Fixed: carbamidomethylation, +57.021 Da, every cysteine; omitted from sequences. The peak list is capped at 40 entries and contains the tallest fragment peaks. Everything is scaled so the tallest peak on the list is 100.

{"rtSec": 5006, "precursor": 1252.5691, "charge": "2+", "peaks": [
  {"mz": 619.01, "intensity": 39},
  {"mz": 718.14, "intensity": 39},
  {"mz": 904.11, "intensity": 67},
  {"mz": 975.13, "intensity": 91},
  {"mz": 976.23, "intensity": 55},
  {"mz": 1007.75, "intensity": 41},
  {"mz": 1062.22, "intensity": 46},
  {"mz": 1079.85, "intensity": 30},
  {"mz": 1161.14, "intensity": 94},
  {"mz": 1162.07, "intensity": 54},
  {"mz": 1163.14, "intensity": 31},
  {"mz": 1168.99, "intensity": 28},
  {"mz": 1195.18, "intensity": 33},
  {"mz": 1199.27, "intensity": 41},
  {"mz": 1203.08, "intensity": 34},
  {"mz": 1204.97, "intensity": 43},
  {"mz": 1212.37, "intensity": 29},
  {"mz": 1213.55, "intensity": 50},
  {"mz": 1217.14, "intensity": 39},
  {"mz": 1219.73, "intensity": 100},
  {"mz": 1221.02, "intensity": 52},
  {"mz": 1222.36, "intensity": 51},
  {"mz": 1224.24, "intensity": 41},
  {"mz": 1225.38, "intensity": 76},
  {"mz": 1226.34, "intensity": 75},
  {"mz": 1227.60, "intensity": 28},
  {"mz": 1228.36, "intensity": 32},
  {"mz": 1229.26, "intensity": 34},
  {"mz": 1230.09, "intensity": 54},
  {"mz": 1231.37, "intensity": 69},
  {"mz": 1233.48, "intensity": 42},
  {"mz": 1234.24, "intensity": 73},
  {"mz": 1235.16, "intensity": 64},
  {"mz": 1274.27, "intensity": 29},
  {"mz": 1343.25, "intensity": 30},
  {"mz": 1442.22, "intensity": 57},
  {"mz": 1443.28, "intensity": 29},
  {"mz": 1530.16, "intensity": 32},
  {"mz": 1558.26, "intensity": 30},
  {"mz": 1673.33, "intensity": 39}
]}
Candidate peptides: {"SLCEWGVDDPALWAGEVGNSWR": "90%"}
Modified residues: only the fixed ones
Chemical formula: C111H158N30O35S
Error: +0.4 ppm
Matched intensity: 39%
Measured neutral mass: 2503.124 Da
Termini: one end was not made by the enzyme
Fragment assignments: {"1161.14": "y10", "975.13": "y9", "904.11": "y8", "1442.22": "y13", "976.23": "y9 iso1", "1162.07": "y10 iso1", "1230.09": "b11", "1062.22": "b9", "1007.75": "y18++", "718.14": "y6", "619.01": "y5", "1343.25": "b12", "1274.27": "y11", "1443.28": "y13 iso1", "1212.37": "b11-H2O"}

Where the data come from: Digestion was done with trypsin. MS2 fragmentation method: CID. MS2 resolution: low (0.5 m/z tolerance).